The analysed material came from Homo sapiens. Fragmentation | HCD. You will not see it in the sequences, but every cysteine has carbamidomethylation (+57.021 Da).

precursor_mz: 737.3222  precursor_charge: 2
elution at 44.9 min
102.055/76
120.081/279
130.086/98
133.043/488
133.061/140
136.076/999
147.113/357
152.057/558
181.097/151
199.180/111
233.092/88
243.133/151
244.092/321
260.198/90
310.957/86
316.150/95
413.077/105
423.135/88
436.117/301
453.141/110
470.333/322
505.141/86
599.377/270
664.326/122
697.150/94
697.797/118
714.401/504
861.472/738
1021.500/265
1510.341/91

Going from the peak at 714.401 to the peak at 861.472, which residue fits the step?
With a residue mass of 147.068, phenylalanine (F) matches the gap of 147.071.

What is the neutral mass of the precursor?
1472.630 Da = 2 × (m/z − 1.00728).

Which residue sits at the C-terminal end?
The residue is lysine (K).

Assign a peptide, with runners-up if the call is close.
CEYCFDEPLLK [near certain]

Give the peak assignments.
- 102.06: imm(E)
- 120.08: imm(F)
- 130.09: y1-NH3+
- 133.04: a1+
- 136.08: imm(Y)
- 147.11: y1+
- 260.20: y2+
- 423.14: int CFD
- 453.14: b3+
- 470.33: y4+
- 599.38: y5+
- 714.40: y6+
- 861.47: y7+
- 1021.50: y8+

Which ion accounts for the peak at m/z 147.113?
The peak at m/z 147.113 is y1+: the last residue (K), charge 1+.

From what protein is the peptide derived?
Serine/threonine-protein kinase Chk2 (CHEK2, O96017), residues 121 to 131.

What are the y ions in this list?
y1, y2, y4, y5, y6, y7 and y8.